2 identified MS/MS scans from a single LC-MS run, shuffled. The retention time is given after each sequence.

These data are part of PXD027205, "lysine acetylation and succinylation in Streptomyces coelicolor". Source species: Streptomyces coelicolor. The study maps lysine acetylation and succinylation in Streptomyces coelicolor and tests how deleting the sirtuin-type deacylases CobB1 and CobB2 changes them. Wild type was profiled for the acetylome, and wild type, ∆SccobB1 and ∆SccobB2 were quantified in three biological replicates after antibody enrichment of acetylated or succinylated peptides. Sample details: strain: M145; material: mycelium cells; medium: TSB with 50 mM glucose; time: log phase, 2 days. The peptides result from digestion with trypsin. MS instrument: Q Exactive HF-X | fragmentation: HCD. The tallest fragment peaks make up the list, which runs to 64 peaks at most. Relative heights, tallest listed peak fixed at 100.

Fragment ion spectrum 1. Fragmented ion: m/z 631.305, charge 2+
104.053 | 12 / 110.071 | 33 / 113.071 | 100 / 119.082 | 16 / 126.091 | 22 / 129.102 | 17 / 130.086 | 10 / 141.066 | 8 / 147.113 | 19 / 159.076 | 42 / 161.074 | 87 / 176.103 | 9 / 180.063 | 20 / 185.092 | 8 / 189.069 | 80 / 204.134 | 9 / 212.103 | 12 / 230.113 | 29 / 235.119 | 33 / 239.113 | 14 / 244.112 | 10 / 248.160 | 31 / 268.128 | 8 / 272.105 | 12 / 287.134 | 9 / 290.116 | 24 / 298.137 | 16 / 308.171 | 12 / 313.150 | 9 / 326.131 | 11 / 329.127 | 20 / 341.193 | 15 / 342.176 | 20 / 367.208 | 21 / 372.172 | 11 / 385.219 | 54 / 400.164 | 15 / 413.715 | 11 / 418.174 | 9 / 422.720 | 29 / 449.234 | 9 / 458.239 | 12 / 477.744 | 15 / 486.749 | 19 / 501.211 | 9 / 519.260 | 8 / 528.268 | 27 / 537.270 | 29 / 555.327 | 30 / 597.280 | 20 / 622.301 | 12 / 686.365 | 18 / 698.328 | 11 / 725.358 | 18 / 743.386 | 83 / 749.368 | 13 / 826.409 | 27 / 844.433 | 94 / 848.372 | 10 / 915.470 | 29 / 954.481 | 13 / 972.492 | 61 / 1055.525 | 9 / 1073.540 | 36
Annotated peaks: 104.053 [imm M], 110.071 [imm H], 126.091 [imm K(ac)-NH3], 129.102 [y1-H2O], 130.086 [y1-NH3], 141.066 [int. TG-H2O], 147.113 [y1], 159.076 [int. TG], 161.074 [a2], 189.069 [b2], 212.103 [int. TGA-H2O], 230.113 [int. TGA], 239.113 [int. HT], 248.160 [y2], 272.105 [b3-H2O], 287.134 [int. GATG], 290.116 [b3], 308.171 [int. K[Acetyl]H], 329.127 [b4-H2O], 367.208 [y3-H2O], 385.219 [y3], 400.164 [b5-H2O], 413.715 [y7-H2O++], 418.174 [b5], 422.720 [y7++], 449.234 [y8-H2O++], 458.239 [y8++], 477.744 [y9-H2O++], 486.749 [y9++], 501.211 [b6-H2O], 528.268 [y10-H2O++], 537.270 [y10++], 555.327 [y4], 622.301 [p-H2O++], 686.365 [y5], 743.386 [y6], 844.433 [y7], 915.470 [y8], 954.481 [y9-H2O], 972.492 [y9], 1055.525 [y10-H2O], 1073.540 [y10]
First choice: GMTGATGMK[Acetyl]HTK [confident, 99%]
Elution time: 12.2 minutes

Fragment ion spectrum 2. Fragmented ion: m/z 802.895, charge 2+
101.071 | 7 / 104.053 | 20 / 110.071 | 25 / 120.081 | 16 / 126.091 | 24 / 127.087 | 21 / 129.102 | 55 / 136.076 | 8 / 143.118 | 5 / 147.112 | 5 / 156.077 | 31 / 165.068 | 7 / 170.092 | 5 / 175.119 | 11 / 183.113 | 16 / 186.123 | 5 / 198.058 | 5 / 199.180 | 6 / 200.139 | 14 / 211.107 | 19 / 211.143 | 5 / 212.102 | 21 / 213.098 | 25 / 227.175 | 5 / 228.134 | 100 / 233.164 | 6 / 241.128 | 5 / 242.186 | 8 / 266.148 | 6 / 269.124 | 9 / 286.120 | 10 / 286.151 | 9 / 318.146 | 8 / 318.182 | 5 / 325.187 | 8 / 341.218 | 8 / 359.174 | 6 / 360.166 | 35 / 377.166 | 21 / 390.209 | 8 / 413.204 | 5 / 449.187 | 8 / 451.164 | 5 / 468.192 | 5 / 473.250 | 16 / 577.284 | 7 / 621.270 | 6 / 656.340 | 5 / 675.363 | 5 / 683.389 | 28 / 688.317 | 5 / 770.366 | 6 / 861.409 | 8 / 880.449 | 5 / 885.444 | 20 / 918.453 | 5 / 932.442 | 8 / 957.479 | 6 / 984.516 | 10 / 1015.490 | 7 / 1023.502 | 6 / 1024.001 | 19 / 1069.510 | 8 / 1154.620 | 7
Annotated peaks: 104.053 [imm M], 110.071 [imm H], 120.081 [imm F], 126.091 [imm K(ac)-NH3], 143.118 [imm K(ac)], 156.077 [y1], 213.098 [y2], 286.120 [b3-H2O], 318.182 [int. IFG], 360.166 [y3], 413.204 [int. SDPI], 449.187 [int. MM[Oxidation]K[Acetyl]], 451.164 [b4], 473.250 [y4], 621.270 [b5], 656.340 [b6-CH4SO], 683.389 [y6], 885.444 [y8], 984.516 [y9], 1154.620 [y10]
First choice: ATMM[Oxidation]K[Acetyl]VSDPIIFGH [probable, 95%] or ATM[Oxidation]MK[Acetyl]VSDPIIFGH [unlikely, 5%]
Elution time: 32.1 minutes